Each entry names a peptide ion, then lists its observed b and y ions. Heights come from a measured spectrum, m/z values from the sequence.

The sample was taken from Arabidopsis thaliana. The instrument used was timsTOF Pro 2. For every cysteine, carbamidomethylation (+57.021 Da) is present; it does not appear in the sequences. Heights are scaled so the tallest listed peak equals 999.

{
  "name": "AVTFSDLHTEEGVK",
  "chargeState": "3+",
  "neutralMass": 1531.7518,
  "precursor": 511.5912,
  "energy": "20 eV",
  "masses": [506.26, 514.26, 557.77, 631.31, 662.34, 681.83, 731.36, 799.39, 1114.54],
  "heights": [976, 735, 817, 53, 576, 999, 476, 582, 570],
  "label": ["b5", "y9(2+)", "y10(2+)", "y11(2+)", "y6", "y12(2+)", "y13(2+)", "y7", "y10"]
}

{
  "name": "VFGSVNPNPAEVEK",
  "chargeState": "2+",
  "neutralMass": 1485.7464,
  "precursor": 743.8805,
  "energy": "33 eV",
  "masses": [304.17, 375.22, 391.20, 604.31, 672.36, 786.40, 883.45, 997.49, 1096.56, 1112.54, 1183.60, 1211.61, 1240.62, 1340.65, 1387.69],
  "heights": [721, 126, 715, 999, 348, 398, 765, 417, 367, 228, 367, 898, 639, 183, 228],
  "label": ["b3", "y3", "b4", "b6", "y6", "y7", "y8", "y9", "y10", "b11", "y11", "b12", "y12", "b13", "y13"]
}

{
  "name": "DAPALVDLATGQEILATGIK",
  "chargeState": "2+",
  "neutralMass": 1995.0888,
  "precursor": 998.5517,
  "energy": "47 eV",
  "masses": [317.22, 355.16, 468.25, 489.30, 567.31, 602.39, 682.34, 715.47, 795.42, 844.51, 866.46, 1029.59, 1130.64, 1201.68, 1429.79, 1528.86],
  "heights": [500, 932, 816, 258, 999, 749, 158, 75, 425, 408, 833, 575, 682, 375, 541, 325],
  "label": ["y3", "b4", "b5", "y5", "b6", "y6", "b7", "y7", "b8", "y8", "b9", "y10", "y11", "y12", "y14", "y15"]
}

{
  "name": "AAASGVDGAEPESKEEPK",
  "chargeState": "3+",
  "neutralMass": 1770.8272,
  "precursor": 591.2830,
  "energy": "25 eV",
  "masses": [244.17, 472.24, 572.28, 658.30, 700.33, 736.35, 779.87, 815.38, 943.47, 1143.55],
  "heights": [607, 926, 936, 784, 419, 999, 408, 429, 298, 591],
  "label": ["y2", "y8(2+)", "y10(2+)", "y12(2+)", "b9", "y14(2+)", "y15(2+)", "y16(2+)", "y8", "y10"]
}

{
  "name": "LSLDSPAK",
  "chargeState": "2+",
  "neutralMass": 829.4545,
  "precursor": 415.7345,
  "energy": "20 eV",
  "masses": [315.20, 402.23, 517.26, 630.35, 717.38],
  "heights": [770, 549, 618, 686, 999],
  "label": ["y3", "y4", "y5", "y6", "y7"]
}

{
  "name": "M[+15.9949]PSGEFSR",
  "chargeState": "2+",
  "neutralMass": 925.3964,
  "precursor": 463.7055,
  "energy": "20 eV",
  "masses": [262.15, 332.13, 538.26, 595.28, 665.26, 682.32, 779.37],
  "heights": [399, 526, 292, 420, 399, 999, 489],
  "label": ["y2", "b3", "y4", "y5", "b6", "y6", "y7"]
}